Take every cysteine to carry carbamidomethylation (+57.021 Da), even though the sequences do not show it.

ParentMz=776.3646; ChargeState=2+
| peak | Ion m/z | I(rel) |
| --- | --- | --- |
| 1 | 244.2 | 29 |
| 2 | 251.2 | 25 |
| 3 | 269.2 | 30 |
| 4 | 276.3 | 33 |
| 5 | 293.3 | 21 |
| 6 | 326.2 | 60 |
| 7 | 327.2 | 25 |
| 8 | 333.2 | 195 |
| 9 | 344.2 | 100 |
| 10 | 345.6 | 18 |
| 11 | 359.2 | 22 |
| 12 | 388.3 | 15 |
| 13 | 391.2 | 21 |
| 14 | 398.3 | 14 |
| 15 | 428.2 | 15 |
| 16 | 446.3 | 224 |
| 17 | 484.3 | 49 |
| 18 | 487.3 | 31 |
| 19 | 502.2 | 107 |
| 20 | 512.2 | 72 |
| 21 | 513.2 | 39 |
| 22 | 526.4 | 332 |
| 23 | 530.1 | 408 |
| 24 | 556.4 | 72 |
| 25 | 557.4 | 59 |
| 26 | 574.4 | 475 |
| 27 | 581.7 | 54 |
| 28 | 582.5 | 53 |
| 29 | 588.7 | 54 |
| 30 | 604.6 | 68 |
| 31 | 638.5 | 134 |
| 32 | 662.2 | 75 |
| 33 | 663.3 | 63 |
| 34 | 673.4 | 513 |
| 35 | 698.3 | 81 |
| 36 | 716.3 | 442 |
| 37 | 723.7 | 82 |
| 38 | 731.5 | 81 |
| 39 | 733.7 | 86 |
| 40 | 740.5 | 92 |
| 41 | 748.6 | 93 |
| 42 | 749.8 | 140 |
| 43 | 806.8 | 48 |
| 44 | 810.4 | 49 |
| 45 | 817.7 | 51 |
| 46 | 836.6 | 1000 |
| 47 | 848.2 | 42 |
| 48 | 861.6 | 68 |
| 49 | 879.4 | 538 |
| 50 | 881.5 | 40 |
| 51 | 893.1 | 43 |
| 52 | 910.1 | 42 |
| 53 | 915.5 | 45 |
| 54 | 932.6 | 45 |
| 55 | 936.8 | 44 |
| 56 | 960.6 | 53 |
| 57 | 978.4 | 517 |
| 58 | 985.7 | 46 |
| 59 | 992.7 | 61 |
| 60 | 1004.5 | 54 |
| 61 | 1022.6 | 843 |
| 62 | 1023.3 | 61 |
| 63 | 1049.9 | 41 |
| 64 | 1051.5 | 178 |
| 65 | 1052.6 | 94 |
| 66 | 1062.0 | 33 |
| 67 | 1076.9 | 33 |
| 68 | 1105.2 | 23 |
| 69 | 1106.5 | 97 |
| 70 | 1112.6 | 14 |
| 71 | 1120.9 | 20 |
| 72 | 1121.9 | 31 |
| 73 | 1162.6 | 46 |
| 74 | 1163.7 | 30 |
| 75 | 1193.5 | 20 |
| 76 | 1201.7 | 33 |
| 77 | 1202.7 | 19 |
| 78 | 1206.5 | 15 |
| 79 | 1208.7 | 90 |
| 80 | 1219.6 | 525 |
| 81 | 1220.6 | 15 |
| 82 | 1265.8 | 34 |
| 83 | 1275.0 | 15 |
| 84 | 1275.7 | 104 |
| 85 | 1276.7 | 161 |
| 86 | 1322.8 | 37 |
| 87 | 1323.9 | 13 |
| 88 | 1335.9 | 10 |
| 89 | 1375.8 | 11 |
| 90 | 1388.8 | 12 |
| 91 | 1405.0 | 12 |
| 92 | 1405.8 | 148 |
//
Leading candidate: (+27.99)-NSGGWWYVQIGEK
ID confidence: 0.90
Other candidates: none
Molecular formula: C72H98N18O21 | Matched intensity: 68% | Cleavages seen: 11 of 12 | Source protein: SH3 and PX domain-containing protein 2A (SH3PXD2A, Q5TCZ1) | Residues: 481-493 | Taxon: Homo sapiens | Measured neutral mass: 1550.715 Da | Order not shown by the fragments: N1-S2
Ion assignments:
b3-H2O	269.2
y2	276.3
b4-H2O	326.2
y3	333.2
b4	344.2
y4	446.3
a5	502.2
b5-H2O	512.2
b5	530.1
y5-H2O	556.4
y5	574.4
y6	673.4
b6-H2O	698.3
b6	716.3
y7	836.6
b7	879.4
b8-H2O	960.6
b8	978.4
y8	1022.6
b9	1106.5
b10-H2O	1201.7
y9	1208.7
b10	1219.6
b10+i	1220.6
y10	1265.8
b11	1276.7
y11	1322.8
y11+i	1323.9
b12	1405.8

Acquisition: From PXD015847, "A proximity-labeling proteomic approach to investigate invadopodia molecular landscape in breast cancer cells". Source organism: Homo sapiens. Sample details: strain: MDA-MB-231; material: cells; extract: avidin pulldown of biotinylated proteins. The proteins had been digested by trypsin. The data come from LTQ Orbitrap Velos. Fragment m/z values are accurate only to about 0.5.